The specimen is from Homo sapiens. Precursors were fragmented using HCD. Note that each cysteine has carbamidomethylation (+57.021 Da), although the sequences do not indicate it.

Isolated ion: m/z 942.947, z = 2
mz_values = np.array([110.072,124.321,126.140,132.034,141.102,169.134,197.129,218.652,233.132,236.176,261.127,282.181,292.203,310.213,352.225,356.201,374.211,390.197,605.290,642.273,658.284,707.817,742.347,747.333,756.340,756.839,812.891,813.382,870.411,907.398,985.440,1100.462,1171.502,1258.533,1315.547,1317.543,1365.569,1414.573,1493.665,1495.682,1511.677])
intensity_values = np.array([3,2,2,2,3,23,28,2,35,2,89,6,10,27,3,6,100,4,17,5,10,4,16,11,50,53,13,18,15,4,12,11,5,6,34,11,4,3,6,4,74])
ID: M[Oxidation]LLPVGSADDGAHSQNEK
Chance of being right: 99%
Modified residues: oxidation on M1
Calculated mass: 1883.8683 Da
Bond coverage: 13 of 17
Source protein: Cytosolic non-specific dipeptidase (CNDP2, Q96KP4)
Protein's organism: Homo sapiens
Precursor neutral mass: 1883.879 Da
Order taken from the database: M1-L2, S14-Q15, N16-K18
Assigned peaks: 390.20 -> y3; 605.29 -> y5; 742.35 -> y6; 813.38 -> y7; 870.41 -> y8; 985.44 -> y9; 1100.46 -> y10; 1171.50 -> y11; 1258.53 -> y12; 1315.55 -> y13; 658.28 -> y13++; 707.82 -> y14++; 1511.68 -> y15; 756.34 -> y15++; 812.89 -> y16++; 261.13 -> b2; 374.21 -> b3; 1495.68 -> b15; 1493.67 -> y15-H2O; 747.33 -> y15-H2O++; 197.13 -> b2-CH4SO; 310.21 -> b3-CH4SO; 356.20 -> b3-H2O; 233.13 -> a2; 110.07 -> imm. H; 756.84 -> y15++ isotope